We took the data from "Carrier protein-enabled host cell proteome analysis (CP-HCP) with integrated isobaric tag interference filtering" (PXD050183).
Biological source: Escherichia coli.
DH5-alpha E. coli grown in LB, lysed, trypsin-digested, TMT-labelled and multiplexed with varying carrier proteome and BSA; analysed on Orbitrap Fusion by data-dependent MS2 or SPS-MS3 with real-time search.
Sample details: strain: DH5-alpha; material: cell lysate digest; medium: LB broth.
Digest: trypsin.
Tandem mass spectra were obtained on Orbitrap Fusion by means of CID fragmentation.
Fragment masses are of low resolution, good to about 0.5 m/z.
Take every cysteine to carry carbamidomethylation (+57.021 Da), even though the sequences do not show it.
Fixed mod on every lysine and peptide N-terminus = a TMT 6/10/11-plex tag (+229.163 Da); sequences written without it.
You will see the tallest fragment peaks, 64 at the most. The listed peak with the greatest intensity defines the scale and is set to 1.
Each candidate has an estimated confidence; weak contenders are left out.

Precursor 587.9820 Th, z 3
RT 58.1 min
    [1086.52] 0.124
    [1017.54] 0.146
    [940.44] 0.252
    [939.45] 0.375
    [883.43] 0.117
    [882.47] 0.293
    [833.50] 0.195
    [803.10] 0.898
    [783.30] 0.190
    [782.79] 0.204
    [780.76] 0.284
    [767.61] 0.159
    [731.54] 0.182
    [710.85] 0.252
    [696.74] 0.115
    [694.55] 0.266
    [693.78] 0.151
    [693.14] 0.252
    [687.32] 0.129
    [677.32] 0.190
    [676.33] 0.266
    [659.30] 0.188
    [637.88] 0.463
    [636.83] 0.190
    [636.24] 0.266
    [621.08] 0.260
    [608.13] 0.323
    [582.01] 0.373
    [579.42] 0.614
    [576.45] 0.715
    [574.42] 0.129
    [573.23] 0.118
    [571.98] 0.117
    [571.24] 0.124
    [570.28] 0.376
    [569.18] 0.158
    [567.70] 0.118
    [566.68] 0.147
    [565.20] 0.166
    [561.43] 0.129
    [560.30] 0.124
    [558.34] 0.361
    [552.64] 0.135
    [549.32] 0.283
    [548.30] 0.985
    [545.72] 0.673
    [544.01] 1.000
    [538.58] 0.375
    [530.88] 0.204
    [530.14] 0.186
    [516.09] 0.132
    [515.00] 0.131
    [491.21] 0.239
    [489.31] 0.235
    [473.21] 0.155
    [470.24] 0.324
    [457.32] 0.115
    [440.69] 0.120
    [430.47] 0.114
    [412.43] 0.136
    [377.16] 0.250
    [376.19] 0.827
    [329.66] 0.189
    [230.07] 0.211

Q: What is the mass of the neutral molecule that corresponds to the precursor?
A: The m/z less the proton mass (1.00728), all multiplied by 3, is 1760.924 Da.

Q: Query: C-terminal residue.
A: That is lysine (K).

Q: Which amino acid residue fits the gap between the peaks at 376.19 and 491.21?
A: The gap equals 115.02 and corresponds to aspartate (D), which has a residue mass of 115.03.

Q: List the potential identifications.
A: DYLGGFGFQGDK, confident, 99%

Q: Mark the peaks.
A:
y1 376.19
y2 491.21
y3 548.30
y4 676.33
y5++ 412.43
y6++ 440.69
b6 882.47
b7 939.45
b7++ 470.24
b8 1086.52
b8++ 544.01
b9++ 608.13
b10++ 636.24
b11++ 693.78
y2-H2O 473.21
y4-NH3 659.30
parent-H2O+++ 582.01
y1 isotope 377.16
y3 isotope 549.32
b6 isotope 883.43
b7 isotope 940.44

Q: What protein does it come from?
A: Probable ATP-binding protein YheS (yheS, P63390), residues 412 to 423.